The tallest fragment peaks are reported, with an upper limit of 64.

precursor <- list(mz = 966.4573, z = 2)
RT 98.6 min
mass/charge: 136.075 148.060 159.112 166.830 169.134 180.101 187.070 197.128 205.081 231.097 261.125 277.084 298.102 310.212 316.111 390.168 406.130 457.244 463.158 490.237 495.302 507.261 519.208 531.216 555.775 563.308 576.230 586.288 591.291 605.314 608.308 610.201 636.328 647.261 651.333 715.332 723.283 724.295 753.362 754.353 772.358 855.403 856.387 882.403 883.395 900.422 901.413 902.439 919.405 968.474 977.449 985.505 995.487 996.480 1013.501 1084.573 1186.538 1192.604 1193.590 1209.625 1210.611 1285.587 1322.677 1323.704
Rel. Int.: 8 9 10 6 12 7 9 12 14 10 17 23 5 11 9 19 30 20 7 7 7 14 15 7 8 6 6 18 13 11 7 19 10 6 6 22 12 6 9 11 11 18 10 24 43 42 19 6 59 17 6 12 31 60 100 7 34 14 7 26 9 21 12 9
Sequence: QLQHTYEIPVLM[Oxidation]EEGE
Confidence: 99%
Modifications: oxidation on M12
Formula: C84H130N20O30S
Mass error: +0.9 ppm
Protein: Oligopeptide ABC transporter ATP-binding protein (BATR1942_03365, A0ABM5LUV5)
Position in protein: 340-355
Organism: Bacillus atrophaeus
Fragment assignments: imm(Y) at 136.075, y1 at 148.060, int(PV-CO) at 169.134, y2-H2O at 187.070, int(PV) at 197.128, y2 at 205.081, int(LM[Oxidation]) at 261.125, int(M[Oxidation]E) at 277.084, int(IPV) at 310.212, y3-H2O at 316.111, int(LM[Oxidation]E) at 390.168, int(M[Oxidation]EE) at 406.130, int(PVLM[Oxidation]) at 457.244, b4-NH3 at 490.237, b4 at 507.261, int(LM[Oxidation]EE) at 519.208, int(HTYE) at 531.216, b9++ at 555.775, int(PVLM[Oxidation]E) at 586.288, b5-NH3 at 591.291, b10++ at 605.314, b5 at 608.308, y5 at 610.201, int(PVLM[Oxidation]EE) at 715.332, y6 at 723.283, b6-H2O at 753.362, b6-NH3 at 754.353, b14-H2O++ at 855.403, b7-H2O at 882.403, b7-NH3 at 883.395, b7 at 900.422, y8 at 919.405, a8 at 985.505, b8-H2O at 995.487, b8-NH3 at 996.480, b8 at 1013.501, b10-NH3 at 1192.604, b10 at 1209.625

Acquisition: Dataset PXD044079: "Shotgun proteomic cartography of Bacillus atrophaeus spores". Sampled organism(s): Bacillus atrophaeus ATCC 9372. Spore proteins briefly migrated on SDS-PAGE, excised as a single band, trypsin digested, and analysed by LC-MS/MS on a Q Exactive HF. Peptides were generated by digestion with trypsin. Instrument | Q Exactive HF.